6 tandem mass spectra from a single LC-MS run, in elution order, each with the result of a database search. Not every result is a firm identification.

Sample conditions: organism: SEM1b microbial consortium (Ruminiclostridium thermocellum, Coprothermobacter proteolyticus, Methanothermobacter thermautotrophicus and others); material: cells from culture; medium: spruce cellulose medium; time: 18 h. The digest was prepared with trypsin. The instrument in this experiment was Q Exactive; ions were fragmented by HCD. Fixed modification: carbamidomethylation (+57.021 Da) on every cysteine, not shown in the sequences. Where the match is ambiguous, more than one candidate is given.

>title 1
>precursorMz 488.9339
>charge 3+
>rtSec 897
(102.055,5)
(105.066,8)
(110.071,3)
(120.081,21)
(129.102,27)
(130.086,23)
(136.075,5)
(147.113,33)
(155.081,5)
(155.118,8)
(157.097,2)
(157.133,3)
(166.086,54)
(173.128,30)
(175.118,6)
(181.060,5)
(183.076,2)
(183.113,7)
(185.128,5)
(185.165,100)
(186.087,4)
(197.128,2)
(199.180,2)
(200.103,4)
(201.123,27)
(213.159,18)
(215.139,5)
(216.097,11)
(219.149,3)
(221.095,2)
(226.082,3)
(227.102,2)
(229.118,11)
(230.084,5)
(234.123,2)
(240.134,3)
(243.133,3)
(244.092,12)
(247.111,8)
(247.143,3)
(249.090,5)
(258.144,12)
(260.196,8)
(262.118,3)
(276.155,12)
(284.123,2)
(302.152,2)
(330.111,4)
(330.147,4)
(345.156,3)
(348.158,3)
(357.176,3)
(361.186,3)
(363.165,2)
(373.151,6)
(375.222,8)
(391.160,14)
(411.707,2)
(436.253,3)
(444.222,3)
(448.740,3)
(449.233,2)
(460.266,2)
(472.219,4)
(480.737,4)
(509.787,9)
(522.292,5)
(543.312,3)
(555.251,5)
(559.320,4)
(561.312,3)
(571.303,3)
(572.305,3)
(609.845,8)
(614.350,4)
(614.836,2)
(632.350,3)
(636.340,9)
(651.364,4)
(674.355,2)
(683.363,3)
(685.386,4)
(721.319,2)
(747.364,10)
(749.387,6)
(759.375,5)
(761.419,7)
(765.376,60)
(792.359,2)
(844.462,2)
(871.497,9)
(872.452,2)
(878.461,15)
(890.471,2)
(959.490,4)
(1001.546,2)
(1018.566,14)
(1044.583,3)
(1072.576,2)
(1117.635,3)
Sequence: VM(ox)TVFGTRPEAIK
Certainty: 0.99
Mods: oxidation on M2
Error: -0.5 ppm
Bond coverage: 7 of 12
Organism: Acetivibrio thermocellus
Peak annotations: 147.113 = y1; 260.196 = y2; 871.497 = y8; 436.253 = y8^2; 1018.566 = y9; 509.787 = y9^2; 1117.635 = y10; 559.320 = y10^2; 609.845 = y11^2; 683.363 = y12^2; 247.111 = b2; 348.158 = b3; 129.102 = y1-H2O; 130.086 = y1-NH3; 1001.546 = y9-NH3; 651.364 = y12-CH4SO^2; 674.355 = y12-H2O^2; 183.113 = b2-CH4SO; 330.147 = b3-H2O; 844.462 = b8-CH4SO; 102.055 = E immonium; 120.081 = F immonium

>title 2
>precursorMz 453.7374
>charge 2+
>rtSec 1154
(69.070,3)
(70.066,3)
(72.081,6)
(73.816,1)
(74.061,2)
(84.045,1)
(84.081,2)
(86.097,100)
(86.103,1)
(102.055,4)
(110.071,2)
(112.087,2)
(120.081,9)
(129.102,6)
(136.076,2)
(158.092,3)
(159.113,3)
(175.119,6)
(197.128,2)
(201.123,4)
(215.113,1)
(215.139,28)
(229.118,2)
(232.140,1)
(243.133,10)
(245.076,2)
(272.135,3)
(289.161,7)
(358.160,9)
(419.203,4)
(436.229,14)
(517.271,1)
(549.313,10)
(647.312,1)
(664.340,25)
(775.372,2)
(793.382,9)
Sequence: IEDIFGGR
Certainty: 0.99
Mods: none
Error: -0.5 ppm
Bond coverage: 7 of 7
Organism: Acetivibrio thermocellus
Peak annotations: 175.119 = y1; 232.140 = y2; 289.161 = y3; 436.229 = y4; 549.313 = y5; 664.340 = y6; 793.382 = y7; 243.133 = b2; 358.160 = b3; 158.092 = y1-NH3; 215.113 = y2-NH3; 272.135 = y3-NH3; 419.203 = y4-NH3; 647.312 = y6-NH3; 775.372 = y7-H2O; 215.139 = a2; 201.123 = internal DI-CO; 229.118 = internal DI; 245.076 = internal ED; 84.045 = E-H2O immonium; 86.097 = L/I immonium; 102.055 = E immonium; 112.087 = R-NH3 immonium; 120.081 = F immonium

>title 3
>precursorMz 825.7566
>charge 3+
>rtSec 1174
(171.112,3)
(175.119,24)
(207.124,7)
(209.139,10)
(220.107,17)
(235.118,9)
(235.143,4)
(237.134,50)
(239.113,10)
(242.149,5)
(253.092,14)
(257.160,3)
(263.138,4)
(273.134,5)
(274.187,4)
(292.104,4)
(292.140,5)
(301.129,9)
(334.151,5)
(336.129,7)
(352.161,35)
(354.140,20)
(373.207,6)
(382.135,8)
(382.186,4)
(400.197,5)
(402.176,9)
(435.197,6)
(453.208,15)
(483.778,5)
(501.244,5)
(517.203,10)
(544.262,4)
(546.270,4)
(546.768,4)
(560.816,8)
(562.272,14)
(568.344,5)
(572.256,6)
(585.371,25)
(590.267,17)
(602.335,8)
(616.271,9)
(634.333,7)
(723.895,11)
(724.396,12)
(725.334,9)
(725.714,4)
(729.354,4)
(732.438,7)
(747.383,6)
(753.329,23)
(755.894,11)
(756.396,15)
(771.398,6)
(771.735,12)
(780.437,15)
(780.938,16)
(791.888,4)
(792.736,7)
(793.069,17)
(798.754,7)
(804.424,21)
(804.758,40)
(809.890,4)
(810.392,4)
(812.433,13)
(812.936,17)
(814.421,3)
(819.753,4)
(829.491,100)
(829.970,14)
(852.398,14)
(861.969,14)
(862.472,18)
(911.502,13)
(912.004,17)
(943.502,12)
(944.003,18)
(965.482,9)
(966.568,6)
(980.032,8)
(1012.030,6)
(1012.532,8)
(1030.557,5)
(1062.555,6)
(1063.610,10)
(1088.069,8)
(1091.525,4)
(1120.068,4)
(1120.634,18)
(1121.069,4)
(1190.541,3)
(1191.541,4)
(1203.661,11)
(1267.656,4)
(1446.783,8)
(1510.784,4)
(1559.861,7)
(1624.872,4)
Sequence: VHDTHYVLGSVM(ox)GPHPFPTIVR
Certainty: 0.99
Mods: oxidation on M12
Error: -2.0 ppm
Bond coverage: 17 of 21
Peak annotations: 175.119 = y1; 274.187 = y2; 585.371 = y5; 732.438 = y6; 829.491 = y7; 483.778 = y8^2; 1063.610 = y9; 560.816 = y10^2; 1267.656 = y11; 634.333 = y11^2; 1510.784 = y14; 755.894 = y14^2; 812.433 = y15^2; 861.969 = y16^2; 943.502 = y17^2; 1012.030 = y18^2; 1062.555 = y19^2; 1120.068 = y20^2; 792.736 = y21^3; 237.134 = b2; 352.161 = b3; 453.208 = b4; 590.267 = b5; 753.329 = b6; 852.398 = b7; 965.482 = b8; 257.160 = y2-NH3; 568.344 = y5-NH3; 1203.661 = y11-CH4SO; 602.335 = y11-CH4SO^2; 1446.783 = y14-CH4SO; 723.895 = y14-CH4SO^2; 747.383 = y14-NH3^2; 1559.861 = y15-CH4SO; 780.437 = y15-CH4SO^2; 829.970 = y16-CH4SO^2; 911.502 = y17-CH4SO^2; 980.032 = y18-CH4SO^2; 1030.557 = y19-CH4SO^2; 1088.069 = y20-CH4SO^2; 334.151 = b3-H2O; 435.197 = b4-H2O; 572.256 = b5-H2O; 1091.525 = b10-H2O; 546.270 = b10-H2O^2; 209.139 = a2; 562.272 = a5; 725.334 = a6; 804.424 = parent-CH4SO^3; 819.753 = parent-H2O^3; 171.112 = internal LG; 207.124 = internal PH-CO; 235.118 = internal PH; 235.143 = internal YV-CO; 239.113 = internal TH; 253.092 = internal HD; 263.138 = internal YV; 273.134 = internal HY-CO; 292.140 = internal GPH; 301.129 = internal HY; 336.129 = internal HDT-H2O; 354.140 = internal HDT; 382.186 = internal HPF; 400.197 = internal HYV; 402.176 = internal THY; 501.244 = internal THYV; 517.203 = internal DTHY; 546.768 = b10-H2O^2 isotope; 724.396 = y14-CH4SO^2 isotope; 756.396 = y14^2 isotope; 780.938 = y15-CH4SO^2 isotope; 793.069 = y21^3 isotope; 804.758 = parent-CH4SO^3 isotope; 812.936 = y15^2 isotope; 862.472 = y16^2 isotope; 912.004 = y17-CH4SO^2 isotope; 944.003 = y17^2 isotope; 1012.532 = y18^2 isotope

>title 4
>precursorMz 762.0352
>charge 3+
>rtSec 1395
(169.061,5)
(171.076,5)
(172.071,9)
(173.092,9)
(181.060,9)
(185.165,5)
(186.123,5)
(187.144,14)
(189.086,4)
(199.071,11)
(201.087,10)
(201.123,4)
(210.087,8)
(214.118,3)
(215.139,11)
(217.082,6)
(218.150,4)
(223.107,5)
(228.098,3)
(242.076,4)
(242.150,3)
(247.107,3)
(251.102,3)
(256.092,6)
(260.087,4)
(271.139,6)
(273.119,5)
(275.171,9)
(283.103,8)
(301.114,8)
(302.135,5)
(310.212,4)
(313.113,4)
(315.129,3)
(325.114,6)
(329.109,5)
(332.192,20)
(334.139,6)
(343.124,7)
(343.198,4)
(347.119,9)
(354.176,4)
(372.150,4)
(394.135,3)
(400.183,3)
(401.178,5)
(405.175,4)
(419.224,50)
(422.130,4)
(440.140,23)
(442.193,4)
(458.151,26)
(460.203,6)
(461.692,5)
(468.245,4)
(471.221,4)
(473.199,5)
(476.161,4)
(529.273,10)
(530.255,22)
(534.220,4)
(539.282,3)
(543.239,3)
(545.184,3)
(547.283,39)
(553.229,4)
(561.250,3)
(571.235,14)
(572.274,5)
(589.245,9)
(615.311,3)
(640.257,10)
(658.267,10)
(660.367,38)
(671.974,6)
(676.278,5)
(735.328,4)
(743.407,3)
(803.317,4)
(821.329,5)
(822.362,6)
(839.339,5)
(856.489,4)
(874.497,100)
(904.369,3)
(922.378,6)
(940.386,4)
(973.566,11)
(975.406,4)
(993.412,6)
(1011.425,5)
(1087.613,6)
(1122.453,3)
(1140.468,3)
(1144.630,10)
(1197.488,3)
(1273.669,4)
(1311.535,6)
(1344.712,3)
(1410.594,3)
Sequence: no confident match

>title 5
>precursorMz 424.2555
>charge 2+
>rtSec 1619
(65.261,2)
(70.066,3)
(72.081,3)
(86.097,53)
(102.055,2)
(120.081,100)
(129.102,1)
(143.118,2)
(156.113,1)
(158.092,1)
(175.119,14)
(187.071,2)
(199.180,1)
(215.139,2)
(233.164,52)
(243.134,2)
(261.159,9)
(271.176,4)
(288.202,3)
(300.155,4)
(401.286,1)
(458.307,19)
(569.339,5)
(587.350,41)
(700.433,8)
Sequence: FLEGLIR
Certainty: 0.99
Mods: none
Error: +0.1 ppm
Bond coverage: 6 of 6
Organism: Methanothermobacter thermautotrophicus
Peak annotations: 175.119 = y1; 288.202 = y2; 401.286 = y3; 458.307 = y4; 587.350 = y5; 700.433 = y6; 261.159 = b2; 158.092 = y1-NH3; 271.176 = y2-NH3; 569.339 = y5-H2O; 233.164 = a2; 187.071 = internal EG; 215.139 = internal LE-CO; 243.134 = internal LE; 300.155 = internal LEG; 86.097 = L/I immonium; 102.055 = E immonium; 120.081 = F immonium

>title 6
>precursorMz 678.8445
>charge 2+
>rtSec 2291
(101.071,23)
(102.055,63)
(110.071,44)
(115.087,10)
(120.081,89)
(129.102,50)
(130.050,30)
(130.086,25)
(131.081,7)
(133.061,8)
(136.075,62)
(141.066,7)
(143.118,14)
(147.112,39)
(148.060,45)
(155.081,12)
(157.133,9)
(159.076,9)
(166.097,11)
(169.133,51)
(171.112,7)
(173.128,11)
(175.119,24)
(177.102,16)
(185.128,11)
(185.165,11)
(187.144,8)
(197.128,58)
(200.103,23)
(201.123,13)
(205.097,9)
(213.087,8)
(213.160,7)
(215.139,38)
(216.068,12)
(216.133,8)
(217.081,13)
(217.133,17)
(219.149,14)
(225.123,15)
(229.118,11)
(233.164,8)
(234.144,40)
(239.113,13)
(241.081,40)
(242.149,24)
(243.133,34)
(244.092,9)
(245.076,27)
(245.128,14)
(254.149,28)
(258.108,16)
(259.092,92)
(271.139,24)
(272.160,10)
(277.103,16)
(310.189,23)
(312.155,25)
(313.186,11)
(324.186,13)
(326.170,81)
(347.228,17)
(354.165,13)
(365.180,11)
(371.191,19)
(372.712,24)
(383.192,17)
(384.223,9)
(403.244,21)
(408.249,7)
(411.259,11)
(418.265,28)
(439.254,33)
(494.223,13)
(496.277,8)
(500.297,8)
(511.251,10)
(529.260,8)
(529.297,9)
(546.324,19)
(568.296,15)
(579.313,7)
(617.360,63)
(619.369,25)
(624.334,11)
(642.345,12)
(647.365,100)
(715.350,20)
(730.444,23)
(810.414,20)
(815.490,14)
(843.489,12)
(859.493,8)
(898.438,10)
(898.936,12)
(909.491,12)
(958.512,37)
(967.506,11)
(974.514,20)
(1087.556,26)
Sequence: GTLQELPVEIEE
Certainty: 0.90
Mods: none
Error: -5.6 ppm
Bond coverage: 7 of 11
Organism: Coprothermobacter proteolyticus
Peak annotations: 148.060 = y1; 277.103 = y2; 715.350 = y6; 159.076 = b2; 272.160 = b3; 529.260 = b5; 642.345 = b6; 967.506 = b9; 130.050 = y1-H2O; 259.092 = y2-H2O; 141.066 = b2-H2O; 254.149 = b3-H2O; 383.192 = b4-NH3; 511.251 = b5-H2O; 624.334 = b6-H2O; 131.081 = a2; 101.071 = Q immonium; 102.055 = E immonium